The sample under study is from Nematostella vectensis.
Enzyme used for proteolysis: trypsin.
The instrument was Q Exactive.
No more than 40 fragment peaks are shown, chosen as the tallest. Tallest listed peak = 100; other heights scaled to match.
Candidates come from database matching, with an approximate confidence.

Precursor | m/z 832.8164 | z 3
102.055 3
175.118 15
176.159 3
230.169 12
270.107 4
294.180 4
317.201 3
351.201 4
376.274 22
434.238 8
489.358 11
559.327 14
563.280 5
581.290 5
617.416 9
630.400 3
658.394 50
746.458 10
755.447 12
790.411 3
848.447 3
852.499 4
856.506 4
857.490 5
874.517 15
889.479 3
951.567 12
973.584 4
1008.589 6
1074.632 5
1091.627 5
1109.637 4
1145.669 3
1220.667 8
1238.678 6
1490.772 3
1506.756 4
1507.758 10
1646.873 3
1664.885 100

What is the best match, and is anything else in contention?
[+229.1629]-LSEVPPVGTELATVQEQLK[+229.1629] 99%

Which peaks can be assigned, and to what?
- 376.274: y1
- 489.358: y2
- 617.416: y3
- 746.458: y4
- 874.517: y5
- 973.584: y6
- 1074.632: y7
- 1145.669: y8
- 559.327: b3
- 658.394: b4
- 755.447: b5
- 852.499: b6
- 951.567: b7
- 1008.589: b8
- 1109.637: b9
- 1238.678: b10
- 856.506: y5-H2O
- 857.490: y5-NH3
- 1091.627: b9-H2O
- 1220.667: b10-H2O
- 630.400: a4
- 294.180: int. VPP
- 351.201: int. PPVG
- 581.290: int. PPVGTE
- 102.055: imm(E)
- 230.169: whole tag